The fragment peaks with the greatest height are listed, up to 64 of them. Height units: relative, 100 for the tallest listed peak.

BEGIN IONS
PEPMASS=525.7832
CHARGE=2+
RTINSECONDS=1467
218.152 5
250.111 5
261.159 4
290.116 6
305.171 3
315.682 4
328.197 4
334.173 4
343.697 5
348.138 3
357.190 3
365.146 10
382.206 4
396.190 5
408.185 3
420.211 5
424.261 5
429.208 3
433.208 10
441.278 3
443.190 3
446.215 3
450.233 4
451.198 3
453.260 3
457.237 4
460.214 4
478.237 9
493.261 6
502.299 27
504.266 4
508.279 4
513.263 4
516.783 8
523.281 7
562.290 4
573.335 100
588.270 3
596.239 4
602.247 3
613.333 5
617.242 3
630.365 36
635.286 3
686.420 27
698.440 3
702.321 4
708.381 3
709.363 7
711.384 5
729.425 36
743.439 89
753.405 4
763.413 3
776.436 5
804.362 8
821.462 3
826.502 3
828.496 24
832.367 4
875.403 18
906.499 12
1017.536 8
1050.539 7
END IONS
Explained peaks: 218.15: y2, 502.30: y5, 573.34: y6, 686.42: y7, 743.44: y8, 906.50: y9, 365.15: b4, 478.24: b5, 290.12: b3-H2O, 460.21: b5-H2O, 588.27: b7-H2O, 702.32: b8-H2O, 450.23: a5, 516.78: precursor-H2O++
Top candidate: GSYGIAGNIAK (prob. 0.99)
Mods: none | Calculated monoisotopic mass: 1049.5506 Da | Matched intensity: 50% | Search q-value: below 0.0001 | Protein match: SusC-like TonB-dependent receptor (Fjoh_2008, A5FIC5) | Protein positions: 824-834 | Species: Flavobacterium johnsoniae | Neutral mass: 1049.552 Da | Order not fixed by the main ion series: G1-S2, G7-I9, A10-K11

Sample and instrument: The sample under study is from Flavobacterium johnsoniae. Protein cleavage by trypsin. Data were collected on timsTOF Pro.